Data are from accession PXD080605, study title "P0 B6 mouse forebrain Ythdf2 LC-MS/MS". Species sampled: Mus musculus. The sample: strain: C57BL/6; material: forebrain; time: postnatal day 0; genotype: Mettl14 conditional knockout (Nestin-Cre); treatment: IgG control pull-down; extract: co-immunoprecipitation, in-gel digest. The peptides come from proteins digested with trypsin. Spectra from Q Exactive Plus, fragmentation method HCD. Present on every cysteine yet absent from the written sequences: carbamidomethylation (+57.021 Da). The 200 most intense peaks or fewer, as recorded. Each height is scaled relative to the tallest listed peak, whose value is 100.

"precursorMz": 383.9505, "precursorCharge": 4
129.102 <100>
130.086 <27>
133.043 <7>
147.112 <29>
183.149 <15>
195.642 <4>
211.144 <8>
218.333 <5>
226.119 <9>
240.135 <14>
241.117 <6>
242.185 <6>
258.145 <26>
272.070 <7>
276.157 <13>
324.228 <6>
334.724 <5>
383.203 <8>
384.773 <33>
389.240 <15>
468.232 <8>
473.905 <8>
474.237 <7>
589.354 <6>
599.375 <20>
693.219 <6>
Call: KEETLREEELEK
How sure: high
Close rivals: LKECCDKPLLEK, very low
The evidence is split between these peptides.
Precursor mass error: -0.0 ppm
Protein: Small ribosomal subunit protein mS25 (Mrps25, Q9D125)
Protein's organism: Mus musculus
Neutral mass: 1531.773 Da
Fragment ions under the best match:
| m/z | ion |
|---|---|
| 129.10 | y1-H2O |
| 130.09 | y1-NH3 |
| 147.11 | y1 |
| 240.14 | b2-H2O |
| 241.12 | b2-NH3 |
| 258.15 | b2 |
| 276.16 | y2 |
| 389.24 | y3 |